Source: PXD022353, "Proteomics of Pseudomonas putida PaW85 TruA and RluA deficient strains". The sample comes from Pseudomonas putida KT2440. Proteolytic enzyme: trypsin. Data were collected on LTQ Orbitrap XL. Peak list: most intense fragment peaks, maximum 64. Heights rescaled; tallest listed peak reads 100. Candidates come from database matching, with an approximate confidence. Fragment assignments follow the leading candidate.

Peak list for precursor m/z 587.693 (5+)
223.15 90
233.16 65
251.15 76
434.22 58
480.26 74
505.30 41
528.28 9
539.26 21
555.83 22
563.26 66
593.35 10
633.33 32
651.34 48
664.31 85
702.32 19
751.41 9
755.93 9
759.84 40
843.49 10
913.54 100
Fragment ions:
y3 434.22
y4 563.26
y5 664.31
y11++ 702.32
y12++ 759.84
b9++ 539.26
Interpretation: NNPEC[+57.0215]HLIVLLIDERPEEVTEMQR 90%
Mods: carbamidomethylation on C5; Molecular formula: C124H204N36O42S2; Theoretical neutral mass: 2933.4375 Da; Explained intensity: 33%; Bond coverage: 6 of 23; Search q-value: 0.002; Species: Pseudomonas putida